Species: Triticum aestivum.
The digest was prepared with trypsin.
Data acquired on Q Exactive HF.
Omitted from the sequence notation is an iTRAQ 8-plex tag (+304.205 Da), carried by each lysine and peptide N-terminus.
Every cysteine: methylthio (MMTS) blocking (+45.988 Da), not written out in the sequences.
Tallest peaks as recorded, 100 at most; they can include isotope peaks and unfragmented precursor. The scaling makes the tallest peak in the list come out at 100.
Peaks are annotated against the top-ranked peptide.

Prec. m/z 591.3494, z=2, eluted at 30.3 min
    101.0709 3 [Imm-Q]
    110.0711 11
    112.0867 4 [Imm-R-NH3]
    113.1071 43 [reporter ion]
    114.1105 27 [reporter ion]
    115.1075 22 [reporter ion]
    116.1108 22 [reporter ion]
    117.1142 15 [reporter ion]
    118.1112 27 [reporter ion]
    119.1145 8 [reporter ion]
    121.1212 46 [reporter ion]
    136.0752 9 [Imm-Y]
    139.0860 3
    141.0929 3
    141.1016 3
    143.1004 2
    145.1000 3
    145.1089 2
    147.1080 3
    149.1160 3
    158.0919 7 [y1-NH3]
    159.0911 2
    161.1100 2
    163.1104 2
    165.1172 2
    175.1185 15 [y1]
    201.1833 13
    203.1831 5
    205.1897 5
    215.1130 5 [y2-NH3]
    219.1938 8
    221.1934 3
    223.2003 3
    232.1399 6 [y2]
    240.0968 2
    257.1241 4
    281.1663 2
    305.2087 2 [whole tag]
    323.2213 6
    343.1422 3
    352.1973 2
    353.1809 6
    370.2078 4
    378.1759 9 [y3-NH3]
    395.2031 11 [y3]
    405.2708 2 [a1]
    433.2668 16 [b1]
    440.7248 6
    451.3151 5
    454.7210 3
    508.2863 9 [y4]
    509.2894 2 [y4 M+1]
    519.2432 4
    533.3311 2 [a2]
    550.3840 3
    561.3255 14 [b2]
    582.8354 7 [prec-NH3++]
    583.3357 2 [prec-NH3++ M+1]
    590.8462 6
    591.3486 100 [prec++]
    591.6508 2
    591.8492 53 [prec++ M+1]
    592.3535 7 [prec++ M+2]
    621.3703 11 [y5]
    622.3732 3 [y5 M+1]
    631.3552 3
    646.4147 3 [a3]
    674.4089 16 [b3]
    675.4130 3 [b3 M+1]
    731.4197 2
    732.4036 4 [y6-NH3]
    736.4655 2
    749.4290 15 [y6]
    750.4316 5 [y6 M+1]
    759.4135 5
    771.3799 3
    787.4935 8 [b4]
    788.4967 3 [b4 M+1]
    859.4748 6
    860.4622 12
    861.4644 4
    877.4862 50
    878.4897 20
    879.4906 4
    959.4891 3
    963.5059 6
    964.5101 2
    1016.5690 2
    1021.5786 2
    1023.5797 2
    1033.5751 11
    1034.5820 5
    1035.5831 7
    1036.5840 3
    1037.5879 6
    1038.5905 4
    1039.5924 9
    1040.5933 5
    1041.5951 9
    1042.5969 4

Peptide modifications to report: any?
Modifications to report: none.

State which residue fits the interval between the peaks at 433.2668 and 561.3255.
The peaks are 128.0587 apart, matching glutamine (Q) with residue mass 128.0586.

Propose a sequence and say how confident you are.
QQLIYGR
Posterior probability: 0.99

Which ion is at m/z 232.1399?
The peak at m/z 232.1399 belongs to y2, i.e. the last 2 residues (GR), charge 1+.